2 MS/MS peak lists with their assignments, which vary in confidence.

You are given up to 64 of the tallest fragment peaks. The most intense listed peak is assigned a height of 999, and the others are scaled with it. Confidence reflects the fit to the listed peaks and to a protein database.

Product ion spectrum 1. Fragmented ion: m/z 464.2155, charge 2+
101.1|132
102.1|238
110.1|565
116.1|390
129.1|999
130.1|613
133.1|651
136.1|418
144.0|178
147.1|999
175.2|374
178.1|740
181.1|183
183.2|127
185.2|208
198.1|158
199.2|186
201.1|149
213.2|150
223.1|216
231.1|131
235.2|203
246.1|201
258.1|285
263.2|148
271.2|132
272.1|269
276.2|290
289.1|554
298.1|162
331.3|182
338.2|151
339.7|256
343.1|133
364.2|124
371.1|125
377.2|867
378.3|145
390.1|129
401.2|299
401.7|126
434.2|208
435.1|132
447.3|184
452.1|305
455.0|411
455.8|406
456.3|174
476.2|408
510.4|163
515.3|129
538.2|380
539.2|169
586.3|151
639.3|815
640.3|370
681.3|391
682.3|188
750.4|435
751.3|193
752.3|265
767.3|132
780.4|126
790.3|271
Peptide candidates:
  C[+57.0215]QYVTEK (98%)
Modified residues: carbamidomethylation on C1
Theoretical neutral mass: 926.4168 Da
Precursor mass error: -0.3 ppm
Intensity explained: 43%
Precursor neutral mass: 926.416 Da
Order taken from the database: none
Peak annotations: 147.1 is y1; 276.2 is y2; 377.2 is y3; 476.2 is y4; 639.3 is y5; 767.3 is y6; 289.1 is b2; 452.1 is b3; 129.1 is y1-H2O; 258.1 is y2-H2O; 272.1 is b2-NH3; 434.2 is b3-H2O; 133.1 is a1; 455.0 is precursor-H2O++; 136.1 is imm. Y; 378.3 is y3 M+1; 640.3 is y5 M+1

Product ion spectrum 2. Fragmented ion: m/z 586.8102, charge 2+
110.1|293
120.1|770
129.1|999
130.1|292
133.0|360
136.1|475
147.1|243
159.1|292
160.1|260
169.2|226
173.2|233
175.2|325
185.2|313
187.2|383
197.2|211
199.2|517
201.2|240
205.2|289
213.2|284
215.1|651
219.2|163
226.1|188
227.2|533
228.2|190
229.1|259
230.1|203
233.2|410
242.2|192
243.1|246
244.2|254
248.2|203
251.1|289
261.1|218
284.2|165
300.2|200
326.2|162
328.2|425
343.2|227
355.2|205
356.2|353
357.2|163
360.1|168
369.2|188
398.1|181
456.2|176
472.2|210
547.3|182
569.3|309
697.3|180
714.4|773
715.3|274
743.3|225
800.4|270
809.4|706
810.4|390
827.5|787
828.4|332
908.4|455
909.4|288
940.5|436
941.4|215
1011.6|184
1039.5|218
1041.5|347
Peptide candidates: no peptide assigned
Precursor neutral mass: 1171.606 Da

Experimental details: Sample organism: Homo sapiens. Pilot clinical proteomics study testing whether proteins measured in residual ThinPrep cervical cytology samples (notably MCM3 and EVPL) can discriminate women with no lesion (NILM), ASC-US and low-grade lesion or worse (≥LSIL). These runs are the label-free DDA shotgun analyses of individual patient ThinPrep samples, measured in monthly batches on two Orbitrap instruments; targeted PRM was used for quantification. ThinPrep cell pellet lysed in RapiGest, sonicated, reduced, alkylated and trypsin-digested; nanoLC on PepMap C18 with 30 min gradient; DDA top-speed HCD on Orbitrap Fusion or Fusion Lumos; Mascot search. The sample: material: cervical cytology cells (ThinPrep liquid-based sample); method: Orbitrap Fusion Lumos, DDA. The digestion used trypsin. Expect fragment mass errors of up to 0.5 m/z.